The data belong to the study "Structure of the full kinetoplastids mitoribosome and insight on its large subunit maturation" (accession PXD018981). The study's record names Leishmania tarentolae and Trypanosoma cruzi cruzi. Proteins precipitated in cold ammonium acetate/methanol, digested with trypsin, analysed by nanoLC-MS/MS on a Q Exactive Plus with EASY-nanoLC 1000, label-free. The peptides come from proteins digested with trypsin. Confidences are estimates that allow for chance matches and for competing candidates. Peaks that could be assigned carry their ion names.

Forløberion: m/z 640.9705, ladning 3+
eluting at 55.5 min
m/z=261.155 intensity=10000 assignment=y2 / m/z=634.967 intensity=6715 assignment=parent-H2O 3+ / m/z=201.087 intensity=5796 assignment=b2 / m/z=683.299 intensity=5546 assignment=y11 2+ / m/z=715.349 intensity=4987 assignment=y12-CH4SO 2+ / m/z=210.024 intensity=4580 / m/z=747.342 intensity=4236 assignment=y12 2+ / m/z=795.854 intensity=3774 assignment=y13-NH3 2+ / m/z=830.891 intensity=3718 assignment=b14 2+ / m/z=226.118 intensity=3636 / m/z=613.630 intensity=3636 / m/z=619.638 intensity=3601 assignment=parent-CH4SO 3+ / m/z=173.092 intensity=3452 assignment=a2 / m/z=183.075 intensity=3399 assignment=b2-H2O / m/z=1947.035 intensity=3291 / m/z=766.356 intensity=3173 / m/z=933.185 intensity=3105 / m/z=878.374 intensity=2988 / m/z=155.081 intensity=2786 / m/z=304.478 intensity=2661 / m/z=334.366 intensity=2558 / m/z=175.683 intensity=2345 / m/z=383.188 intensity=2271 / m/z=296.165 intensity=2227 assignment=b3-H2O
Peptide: EALNKALDEEM[Oxidation]ERDNK, probability 0.90
Modified residues: oxidation on M11
Share of listed intensity explained: 61%
Backbone bonds with an ion: 4 of 15
Observed mass: 1919.890 Da
Residues whose order the peaks leave open: E1-A2, L3-N4, A6-D14, N15-K16